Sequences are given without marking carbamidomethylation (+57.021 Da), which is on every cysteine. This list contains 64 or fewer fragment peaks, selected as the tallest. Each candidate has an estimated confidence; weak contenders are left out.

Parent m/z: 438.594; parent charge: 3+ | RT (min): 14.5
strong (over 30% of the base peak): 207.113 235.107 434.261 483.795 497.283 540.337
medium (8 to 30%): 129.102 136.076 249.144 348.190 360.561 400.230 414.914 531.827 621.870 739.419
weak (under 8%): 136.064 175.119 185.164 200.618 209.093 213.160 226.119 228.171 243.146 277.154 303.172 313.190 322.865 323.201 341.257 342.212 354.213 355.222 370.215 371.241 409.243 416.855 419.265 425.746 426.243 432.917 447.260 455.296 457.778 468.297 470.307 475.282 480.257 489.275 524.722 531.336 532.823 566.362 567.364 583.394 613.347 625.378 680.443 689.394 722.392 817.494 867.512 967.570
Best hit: AYLVKNKPPQR (0.99)
Calculated mass: 1312.7616 Da; Share of listed intensity explained: 93%; Bonds covered: 10 of 10; Neutral mass: 1312.760 Da
Identified fragments: y1 (175.119), y2 (303.172), y3 (400.230), y3++ (200.618), y4 (497.283), y4++ (249.144), y5 (625.378), y5++ (313.190), y6 (739.419), y6++ (370.215), y7 (867.512), y7++ (434.261), y8++ (483.795), y8+++ (322.865), y9++ (540.337), y9+++ (360.561), y10++ (621.870), y10+++ (414.914), b2 (235.107), b3 (348.190), b4 (447.260), b6 (689.394), b7 (817.494), b8++ (457.778), y4-NH3 (480.257), y6-NH3 (722.392), y7-NH3++ (425.746), y8-NH3++ (475.282), y9-NH3++ (531.827), a2 (207.113), a4 (419.265), prec-NH3+++ (432.917), internal LV-CO (185.164), internal LV (213.160), internal PQ (226.119), internal VK (228.171), internal KN (243.146), internal YL (277.154), internal LVK (341.257), internal VKN (342.212), internal KNK (371.241), internal LVKN (455.296), internal VKNK (470.307), imm(Y) (136.076), y8+++ isotope (323.201)

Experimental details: Recorded for this sample: run type: standard. Fragmentation was carried out by HCD. The peptides are synthetic standards.